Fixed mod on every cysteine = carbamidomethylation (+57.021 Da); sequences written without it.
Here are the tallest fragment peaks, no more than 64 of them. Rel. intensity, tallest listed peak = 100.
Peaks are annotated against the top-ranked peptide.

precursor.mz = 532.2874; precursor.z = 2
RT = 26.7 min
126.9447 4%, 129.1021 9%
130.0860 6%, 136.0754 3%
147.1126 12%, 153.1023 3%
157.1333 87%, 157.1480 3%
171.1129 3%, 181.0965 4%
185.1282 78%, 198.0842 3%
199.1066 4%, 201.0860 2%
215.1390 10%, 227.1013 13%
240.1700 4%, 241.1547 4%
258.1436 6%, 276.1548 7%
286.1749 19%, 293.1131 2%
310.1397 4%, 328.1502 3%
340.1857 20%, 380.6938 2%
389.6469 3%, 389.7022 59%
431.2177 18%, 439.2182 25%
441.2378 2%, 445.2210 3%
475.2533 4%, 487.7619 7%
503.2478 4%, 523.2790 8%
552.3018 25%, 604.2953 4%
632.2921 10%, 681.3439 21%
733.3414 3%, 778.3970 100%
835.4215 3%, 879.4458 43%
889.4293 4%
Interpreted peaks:
778.3970  y6
157.1333  a2
185.1282  b2
389.7022  y6 2+
879.4458  y7
552.3018  y4
439.2182  y3
681.3439  y5
340.1857  PEI internal
286.1749  b3
431.2177  y7-H2O 2+
227.1013  PE internal
147.1126  y1
215.1390  LT internal
632.2921  PEIYE internal
129.1021  y1-H2O
523.2790  precursor-H2O 2+
487.7619  y8-H2O 2+
276.1548  y2
258.1436  y2-H2O
130.0860  y1-NH3
181.0965  TP-H2O internal
310.1397  TPE-H2O internal
199.1066  TP internal
503.2478  PEIY internal
171.1129  TP-CO internal
328.1502  TPE internal
136.0754  imm(Y)
293.1131  YE internal
380.6938  y6-H2O 2+
Call: ALTPEIYEK
P(correct): 0.99
Alternatives: none
Modifications: none
Formula: C49H78N10O16
Calculated monoisotopic mass: 1062.5597 Da
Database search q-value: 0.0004
From protein: creatine kinase (CKM, A0A2B4RSI9)
Location: 30-38
Organism: Stylophora pistillata
Observed mass: 1062.560 Da
Residues the ladder does not order: A1-L2

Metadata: Species of origin: Stylophora pistillata. Experimental condition: material: whole body tissue; treatment: seawater pCO2 ~940 ppm; time: 62 days; medium: seawater at 28 C; method: Q Exactive HF, label-free. The digesting enzyme was trypsin. Acquired with HCD fragmentation.